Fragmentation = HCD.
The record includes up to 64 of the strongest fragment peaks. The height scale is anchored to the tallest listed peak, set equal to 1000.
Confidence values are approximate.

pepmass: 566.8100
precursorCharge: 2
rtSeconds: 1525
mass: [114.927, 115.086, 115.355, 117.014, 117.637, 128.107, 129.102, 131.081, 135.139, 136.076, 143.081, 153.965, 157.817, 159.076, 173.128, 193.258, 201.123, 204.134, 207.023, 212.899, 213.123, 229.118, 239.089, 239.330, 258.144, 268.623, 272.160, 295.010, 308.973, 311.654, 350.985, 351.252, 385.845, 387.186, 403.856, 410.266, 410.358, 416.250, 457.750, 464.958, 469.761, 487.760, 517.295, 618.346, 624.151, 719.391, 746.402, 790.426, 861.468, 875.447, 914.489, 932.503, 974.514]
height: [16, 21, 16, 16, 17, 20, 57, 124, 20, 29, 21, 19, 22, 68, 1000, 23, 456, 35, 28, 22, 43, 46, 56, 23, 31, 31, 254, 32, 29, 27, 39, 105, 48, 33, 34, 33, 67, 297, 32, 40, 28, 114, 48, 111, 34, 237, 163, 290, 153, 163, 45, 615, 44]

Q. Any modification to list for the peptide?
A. Modifications to report: none.

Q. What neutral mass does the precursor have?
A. Neutral mass: 1131.605 Da; formula: (m/z − 1.00728) × 2.

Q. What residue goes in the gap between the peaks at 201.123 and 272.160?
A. The spacing of 71.037 matches alanine (A), whose residue mass is 71.037.

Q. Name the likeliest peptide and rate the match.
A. TVAAATTTPTAK - strong, 90%

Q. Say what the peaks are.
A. y4 (416.250) | y5 (517.295) | y6 (618.346) | y7 (719.391) | y8 (790.426) | y9 (861.468) | y10 (932.503) | b2 (201.123) | b3 (272.160) | y1-H2O (129.102) | y10-H2O (914.489) | y10-H2O++ (457.750) | a2 (173.128) | int. AA-CO (115.086) | int. AA (143.081)